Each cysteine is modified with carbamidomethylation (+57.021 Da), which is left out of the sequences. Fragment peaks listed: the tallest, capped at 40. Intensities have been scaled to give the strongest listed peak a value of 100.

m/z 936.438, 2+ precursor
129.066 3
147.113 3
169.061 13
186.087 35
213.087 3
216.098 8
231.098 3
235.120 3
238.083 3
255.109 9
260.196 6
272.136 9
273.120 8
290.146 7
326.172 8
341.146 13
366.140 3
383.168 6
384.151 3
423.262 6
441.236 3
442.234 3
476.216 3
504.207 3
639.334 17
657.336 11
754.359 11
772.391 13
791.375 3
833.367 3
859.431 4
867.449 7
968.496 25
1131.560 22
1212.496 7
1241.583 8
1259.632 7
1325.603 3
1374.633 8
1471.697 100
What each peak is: 147.113 y1; 169.061 b2-17; 186.087 b2; 213.087 PD internal; 216.098 QS internal; 255.109 b3-18; 260.196 y2; 273.120 b3; 341.146 QPD internal; 383.168 b4-18; 384.151 b4-17; 423.262 y3; 504.207 PDQY internal; 639.334 y5; 754.359 y6; 791.375 y13-18^2; 867.449 y7; 968.496 y8; 1131.560 y9; 1259.632 y10; 1374.633 y11; 1471.697 y12
ID: GQSQPDQYTLDSEYIK
Posterior probability: 99%
Modified residues: none; Matched intensity: 76%; Cleavages seen: 13 of 15; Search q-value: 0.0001; From protein: Protein real-time isoform X1 (LOC113501823, A0A7E5WE08); Position in protein: 205-220; Protein's organism: Trichoplusia ni; Order taken from the database: G1-Q2, S12-E13

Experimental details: Species in the dataset: Spodoptera frugiperda and Trichoplusia ni. Sample conditions: strain: High Five; material: cells; extract: tryptic peptides, high pH reversed-phase prefractionated; method: MaxQuant Andromeda peak list, HCD FTMS. The protease here was trypsin. Processing: isotope clusters collapsed and converted to charge 1; other peaks left as measured.